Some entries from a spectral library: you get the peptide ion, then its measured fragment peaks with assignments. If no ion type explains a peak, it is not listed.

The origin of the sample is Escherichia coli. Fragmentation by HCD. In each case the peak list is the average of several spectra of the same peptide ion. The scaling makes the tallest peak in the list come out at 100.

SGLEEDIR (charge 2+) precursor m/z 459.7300
[84.045, 4] = imm(E-H2O)
[86.097, 100] = imm(L/I)
[102.055, 5] = imm(E)
[117.066, 6] = a2
[143.118, 9] = int(GL-CO)
[145.061, 9] = b2
[158.092, 2] = y1-NH3
[171.113, 4] = int(GL)
[175.119, 13] = y1
[215.139, 7] = int(LE-CO)
[230.150, 2] = a3
[240.134, 2] = b3-H2O
[243.134, 5] = int(LE)
[258.145, 6] = b3
[271.177, 2] = y2-NH3
[288.203, 50] = y2
[403.230, 5] = y3
[514.263, 2] = y4-H2O
[532.273, 15] = y4
[643.305, 6] = y5-H2O
[661.315, 28] = y5
[774.399, 5] = y6
[831.422, 3] = y7
How sure: very high, 99%

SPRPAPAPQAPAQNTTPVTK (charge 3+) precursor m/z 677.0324
[147.113, 8] = y1
[198.124, 6] = int(PQ-CO)
[226.120, 53] = int(PQ)
[248.162, 14] = y2
[303.673, 6] = b6++
[339.192, 7] = b7++
[341.194, 5] = b3
[387.718, 14] = b8++
[411.200, 4] = int(PAQN)
[443.237, 5] = b9-NH3++
[444.284, 36] = y4
[451.747, 28] = b9++
[478.263, 4] = b10-H2O++
[478.755, 6] = b10-NH3++
[487.266, 32] = b10++
[509.285, 12] = b5
[519.785, 4] = y10-H2O++
[520.279, 10] = y10-NH3++
[528.790, 66] = y10++
[545.332, 9] = y5
[564.309, 14] = y11++
[646.380, 9] = y6
[760.422, 19] = y7
[871.454, 9] = y8-NH3
[888.482, 16] = y8
[902.487, 23] = b9
[945.527, 33] = a10
[959.516, 17] = y9
[973.524, 63] = b10
[1038.562, 4] = y10-H2O
[1039.552, 8] = y10-NH3
[1056.572, 100] = y10
[1127.609, 19] = y11
How sure: very high, 99%